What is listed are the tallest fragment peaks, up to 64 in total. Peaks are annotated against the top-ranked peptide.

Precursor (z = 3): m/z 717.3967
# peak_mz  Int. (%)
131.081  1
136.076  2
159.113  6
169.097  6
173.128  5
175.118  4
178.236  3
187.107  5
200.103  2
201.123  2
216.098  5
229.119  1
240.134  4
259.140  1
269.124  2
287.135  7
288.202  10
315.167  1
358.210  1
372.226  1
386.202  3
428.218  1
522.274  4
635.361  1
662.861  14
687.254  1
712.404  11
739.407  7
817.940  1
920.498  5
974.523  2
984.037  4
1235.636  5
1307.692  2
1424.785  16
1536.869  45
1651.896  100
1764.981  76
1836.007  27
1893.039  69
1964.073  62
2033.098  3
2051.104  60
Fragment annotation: a2 159.113 | b2-H2O 169.097 | y1 175.118 | b2 187.107 | int. AGA 200.103 | int. ID-CO 201.123 | int. SAG 216.098 | int. ID 229.119 | b3-H2O 240.134 | int. SAGA 287.135 | y2 288.202 | b4 315.167 | a5 358.210 | b5 386.202 | y11^2 662.861 | y12^2 712.404 | y6 739.407 | y14-NH3^2 817.940 | y11-NH3 1307.692 | y13 1536.869 | y14 1651.896 | y15 1764.981 | y16 1836.007 | y17 1893.039 | y18 1964.073 | y19-H2O 2033.098 | y19 2051.104
Top hit: VSAGAIDLVANMLRPQPELR
Confidence: very strong
Modifications: none
Molecular formula: C93H160N28O28S
Calculated mass: 2149.1678 Da
Precursor error: +0.2 ppm
Share of listed intensity explained: 91%
Bond coverage: 12 of 19
Measured neutral mass: 2149.168 Da
Order taken from the database: A10-R14, P15-E18

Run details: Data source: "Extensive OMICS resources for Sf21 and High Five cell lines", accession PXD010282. Species listed for the study: Spodoptera frugiperda and Trichoplusia ni. Recorded for this sample: strain: High Five; material: cells; extract: tryptic peptides, high pH reversed-phase prefractionated; method: MaxQuant Andromeda peak list, HCD FTMS. The enzyme used for digestion was trypsin. Fragment peaks have been charge-reduced to 1+ wherever their charge could be determined.